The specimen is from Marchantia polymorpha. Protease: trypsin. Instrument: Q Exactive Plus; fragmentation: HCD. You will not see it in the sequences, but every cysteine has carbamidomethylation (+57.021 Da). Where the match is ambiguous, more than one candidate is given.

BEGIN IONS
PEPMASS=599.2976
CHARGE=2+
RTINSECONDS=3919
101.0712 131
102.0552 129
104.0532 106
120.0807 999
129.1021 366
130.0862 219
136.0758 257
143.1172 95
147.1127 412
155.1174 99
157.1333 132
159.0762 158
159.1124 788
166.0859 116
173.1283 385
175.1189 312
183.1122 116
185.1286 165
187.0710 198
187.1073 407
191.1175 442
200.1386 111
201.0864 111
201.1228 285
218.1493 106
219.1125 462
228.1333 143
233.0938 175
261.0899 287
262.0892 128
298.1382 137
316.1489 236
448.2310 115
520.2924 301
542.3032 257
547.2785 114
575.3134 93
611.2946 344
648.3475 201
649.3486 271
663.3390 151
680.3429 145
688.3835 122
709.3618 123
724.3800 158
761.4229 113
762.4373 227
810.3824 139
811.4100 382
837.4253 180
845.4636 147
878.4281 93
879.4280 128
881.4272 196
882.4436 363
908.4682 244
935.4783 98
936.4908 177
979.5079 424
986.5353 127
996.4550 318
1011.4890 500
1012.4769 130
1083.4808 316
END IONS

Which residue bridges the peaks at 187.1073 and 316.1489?
The match is glutamate (E): gap 129.0416, residue mass 129.0426.

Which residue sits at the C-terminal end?
Arginine [R].

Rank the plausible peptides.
{"SVEASLYCIR": "secure, 99%"}

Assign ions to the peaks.
y(1) at 175.1189, y(3) at 448.2310, y(4) at 611.2946, y(5) at 724.3800, y(6) at 811.4100, y(7) at 882.4436, y(8) at 1011.4890, b(2) at 187.1073, b(3) at 316.1489, b(3)-H2O at 298.1382, a(2) at 159.1124, Imm-E at 102.0552, Imm-Y at 136.0758